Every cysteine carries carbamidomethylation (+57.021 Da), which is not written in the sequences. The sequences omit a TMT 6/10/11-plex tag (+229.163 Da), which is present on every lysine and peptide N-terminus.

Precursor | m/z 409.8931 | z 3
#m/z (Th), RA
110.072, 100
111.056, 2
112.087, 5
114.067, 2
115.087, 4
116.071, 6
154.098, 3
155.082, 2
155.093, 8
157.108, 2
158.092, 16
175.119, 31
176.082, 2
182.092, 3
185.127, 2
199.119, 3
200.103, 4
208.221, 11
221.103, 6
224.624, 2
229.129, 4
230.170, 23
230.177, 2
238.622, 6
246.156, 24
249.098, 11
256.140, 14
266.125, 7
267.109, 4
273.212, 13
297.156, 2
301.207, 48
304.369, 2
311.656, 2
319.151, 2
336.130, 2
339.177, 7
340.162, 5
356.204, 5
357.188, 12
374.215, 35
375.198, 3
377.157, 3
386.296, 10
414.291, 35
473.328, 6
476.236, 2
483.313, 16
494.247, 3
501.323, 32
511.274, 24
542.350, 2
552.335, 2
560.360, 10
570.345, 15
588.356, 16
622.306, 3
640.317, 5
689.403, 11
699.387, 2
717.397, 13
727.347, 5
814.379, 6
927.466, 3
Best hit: ALSSQ[Deamidated]HQAR - 99%
Modified residues: deamidation on Q5 | Chemical formula: C48[13C]4H87N16[15N]O17 | Error: +0.4 ppm | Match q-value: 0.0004 | Protein match: Endoplasmic reticulum chaperone BiP (HSPA5, P11021) | Organism: Homo sapiens | Observed mass: 1226.657 Da | Order not fixed by the main ion series: none
Interpreted peaks: 110.072 [imm H], 301.207 [b1], 374.215 [y3], 414.291 [b2], 501.323 [b3], 175.119 [y1], 511.274 [y4], 246.156 [y2], 230.170 [tag ion], 483.313 [b3-18], 588.356 [b4], 158.092 [y1-17], 570.345 [b4-18], 256.140 [y4(2+)], 717.397 [b5], 273.212 [a1], 357.188 [y3-17], 689.403 [a5], 560.360 [a4], 386.296 [a2], 266.125 [internal HQ], 473.328 [a3], 814.379 [y7], 112.087 [imm R-17], 640.317 [y5], 727.347 [y6], 356.204 [y3-18], 229.129 [y2-17], 267.109 [internal Q[Deamidated]H], 200.103 [internal QA], 494.247 [y4-17], 927.466 [y8], 699.387 [b5-18], 157.108 [y1-18]

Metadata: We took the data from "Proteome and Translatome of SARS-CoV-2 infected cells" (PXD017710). Species of origin: Homo sapiens. Experimental condition: run type: fraction series; material: cells; fraction: 8. Proteins were digested with trypsin. The instrument in this experiment was Q Exactive HF; ions were fragmented by HCD.